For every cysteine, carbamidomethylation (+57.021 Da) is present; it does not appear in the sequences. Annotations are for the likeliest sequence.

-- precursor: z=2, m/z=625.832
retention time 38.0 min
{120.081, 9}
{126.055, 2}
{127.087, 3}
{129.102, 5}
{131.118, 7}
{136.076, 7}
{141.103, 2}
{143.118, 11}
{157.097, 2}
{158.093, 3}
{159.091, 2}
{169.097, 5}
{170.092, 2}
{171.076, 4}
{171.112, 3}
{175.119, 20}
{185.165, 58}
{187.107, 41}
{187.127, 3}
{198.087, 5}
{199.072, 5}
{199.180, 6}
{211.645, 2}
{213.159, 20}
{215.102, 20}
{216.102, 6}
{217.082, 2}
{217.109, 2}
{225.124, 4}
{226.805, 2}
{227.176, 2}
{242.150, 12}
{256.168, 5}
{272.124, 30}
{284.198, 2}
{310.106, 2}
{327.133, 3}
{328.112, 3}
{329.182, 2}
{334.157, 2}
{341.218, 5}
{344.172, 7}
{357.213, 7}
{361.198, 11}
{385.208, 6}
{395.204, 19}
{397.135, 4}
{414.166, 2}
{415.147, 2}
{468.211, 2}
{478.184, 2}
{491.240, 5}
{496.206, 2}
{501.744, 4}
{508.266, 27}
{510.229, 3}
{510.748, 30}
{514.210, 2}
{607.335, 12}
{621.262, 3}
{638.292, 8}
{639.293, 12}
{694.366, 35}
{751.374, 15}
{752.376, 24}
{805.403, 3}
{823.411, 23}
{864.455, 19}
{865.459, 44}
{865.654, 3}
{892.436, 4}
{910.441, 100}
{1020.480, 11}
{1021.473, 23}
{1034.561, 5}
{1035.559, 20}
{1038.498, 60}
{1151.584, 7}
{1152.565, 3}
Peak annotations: y7 at 910.441 | y8 at 1038.498 | a2 at 185.165 | internal SV at 187.107 | y5 at 694.366 | y8-H2O++ at 510.748 | y3 at 508.266 | y8-NH3 at 1021.473 | y6 at 823.411 | y1 at 175.119 | b2 at 213.159 | y4 at 607.335 | internal LQ at 242.150 | y8-H2O at 1020.480 | y2 at 361.198 | immonium F at 120.081 | y9 at 1151.584 | y2-NH3 at 344.172 | y3-NH3 at 491.240 | b3 at 341.218 | internal SE-H2O at 199.072 | internal SV-H2O at 169.097 | y7-H2O at 892.436 | y6-H2O at 805.403 | y1-NH3 at 158.093 | internal FW at 334.157 | internal SE at 217.082 | internal LQS at 329.182 | immonium W at 159.091
Leading candidate: VLQSESVFWR (99%)
PTMs: none
Molecular formula: C58H87N15O16
Calculated mass: 1249.6455 Da
Backbone bonds with an ion: 9 of 9
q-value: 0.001
Protein match: Basic 7S globulin-like (OLEA9_A000462, A0A8S0VLB5)
Residues: 354-363
Organism: Olea europaea
Termini: one end was not made by the enzyme

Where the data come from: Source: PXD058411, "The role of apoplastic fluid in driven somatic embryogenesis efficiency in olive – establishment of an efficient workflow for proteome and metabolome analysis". Sample organism: Olea europaea subsp. europaea. Proteins were digested with trypsin. Source instrument: Orbitrap Exploris 240.